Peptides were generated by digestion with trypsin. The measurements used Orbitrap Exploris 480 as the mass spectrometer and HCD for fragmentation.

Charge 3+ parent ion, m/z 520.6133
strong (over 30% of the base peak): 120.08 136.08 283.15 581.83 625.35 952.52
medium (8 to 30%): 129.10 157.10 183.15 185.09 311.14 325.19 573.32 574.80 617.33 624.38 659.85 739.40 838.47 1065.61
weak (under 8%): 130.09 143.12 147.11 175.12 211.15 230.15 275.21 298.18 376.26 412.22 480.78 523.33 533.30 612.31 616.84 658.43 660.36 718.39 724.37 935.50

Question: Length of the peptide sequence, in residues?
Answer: A total of 13 residues.

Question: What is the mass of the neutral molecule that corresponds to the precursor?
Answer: That works out to 1558.818 Da: (m/z − 1.00728) × 3.

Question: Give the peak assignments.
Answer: 147.11 is y1, 275.21 is y2, 376.26 is y3, 523.33 is y4, 624.38 is y5, 739.40 is y6, 838.47 is y7, 952.52 is y8, 1065.61 is y9, 533.30 is y9++, 581.83 is y10++, 625.35 is y11++, 311.14 is b2, 129.10 is y1-H2O, 130.09 is y1-NH3, 573.32 is y10-NH3++, 616.84 is y11-NH3++, 283.15 is a2, 157.10 is internal SP-CO, 183.15 is internal PL-CO, 185.09 is internal SP, 211.15 is internal PL, 230.15 is internal TK, 298.18 is internal SPL, 325.19 is internal PLN, 412.22 is internal SPLN, 120.08 is immonium F, 136.08 is immonium Y

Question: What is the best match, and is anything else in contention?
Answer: FYSPLNVDTFTKK [confident]

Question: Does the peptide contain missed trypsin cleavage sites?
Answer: 1; cleavage was missed after K12.

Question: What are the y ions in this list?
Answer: y1, y2, y3, y4, y5, y6, y7, y8, y9, y10 and y11.

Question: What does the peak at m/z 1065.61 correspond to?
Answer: Peak at m/z 1065.61, assigned y9: the last 9 residues (LNVDTFTKK), charge 1+.